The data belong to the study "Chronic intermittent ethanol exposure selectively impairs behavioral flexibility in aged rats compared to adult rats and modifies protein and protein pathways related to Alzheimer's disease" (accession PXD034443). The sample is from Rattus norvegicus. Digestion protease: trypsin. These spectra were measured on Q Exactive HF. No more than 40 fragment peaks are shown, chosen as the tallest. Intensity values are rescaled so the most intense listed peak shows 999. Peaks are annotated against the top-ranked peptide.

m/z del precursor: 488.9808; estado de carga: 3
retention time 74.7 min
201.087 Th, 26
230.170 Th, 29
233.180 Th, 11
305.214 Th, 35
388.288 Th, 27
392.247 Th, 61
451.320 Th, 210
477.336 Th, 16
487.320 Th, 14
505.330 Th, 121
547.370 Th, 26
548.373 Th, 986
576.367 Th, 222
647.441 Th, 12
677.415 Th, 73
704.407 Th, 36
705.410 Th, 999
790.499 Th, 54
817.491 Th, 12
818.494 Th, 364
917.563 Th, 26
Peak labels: 451.320 (y1 +K[TMTpro]); 548.373 (y2 +P); 647.441 (y3 +V); 392.247 (b1 +[TMTpro]-S); 505.330 (b2 +I); 576.367 (b3 +A); 705.410 (b4 +E); 818.494 (b5 +L); 917.563 (b6 +V); 487.320 (b2-H2O); 477.336 (a2); 677.415 (a4); 790.499 (a5); 201.087 (internal AE); 305.214 (cleaved tag)
Call: [TMTpro]-SIAELVPK[TMTpro]
How sure: near certain, 99%
Chemical formula: C55[13C]14H119N11[15N]4O18
Explained intensity: 96%
Cleavages seen: 7 of 7
Protein match: ATPase H+ transporting V0 subunit D1 (Atp6v0d1, F7FFW7)
Residues: 183-190
Protein's organism: Rattus norvegicus
Residues the ladder does not order: none